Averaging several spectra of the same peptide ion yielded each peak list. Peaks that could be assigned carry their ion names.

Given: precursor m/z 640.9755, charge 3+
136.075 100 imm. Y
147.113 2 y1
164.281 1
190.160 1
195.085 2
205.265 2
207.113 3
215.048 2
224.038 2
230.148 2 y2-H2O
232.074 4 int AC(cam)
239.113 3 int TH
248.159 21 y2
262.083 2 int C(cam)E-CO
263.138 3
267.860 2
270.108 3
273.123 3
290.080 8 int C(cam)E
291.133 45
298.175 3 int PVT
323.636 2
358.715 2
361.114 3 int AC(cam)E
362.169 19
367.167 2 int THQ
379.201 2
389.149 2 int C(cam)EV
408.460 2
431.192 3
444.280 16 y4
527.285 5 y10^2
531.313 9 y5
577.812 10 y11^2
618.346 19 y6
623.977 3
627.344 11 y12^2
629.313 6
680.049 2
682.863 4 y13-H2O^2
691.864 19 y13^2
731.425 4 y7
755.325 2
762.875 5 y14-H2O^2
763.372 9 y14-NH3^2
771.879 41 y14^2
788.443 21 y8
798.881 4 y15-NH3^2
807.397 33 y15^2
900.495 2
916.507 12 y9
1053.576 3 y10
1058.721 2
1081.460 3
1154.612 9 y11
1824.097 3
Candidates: {"VY(no2)AC(cam)EVTHQGLSSPVTK": "99%"}
PTMs: nitration on Y2 and carbamidomethylation on C4
Chemical formula: C81H129N23O29S
Calculated mass: 1919.9047 Da
Stretches of unproven order: V1-Y2, P14-V15

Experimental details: The experiment used HCD for fragmentation.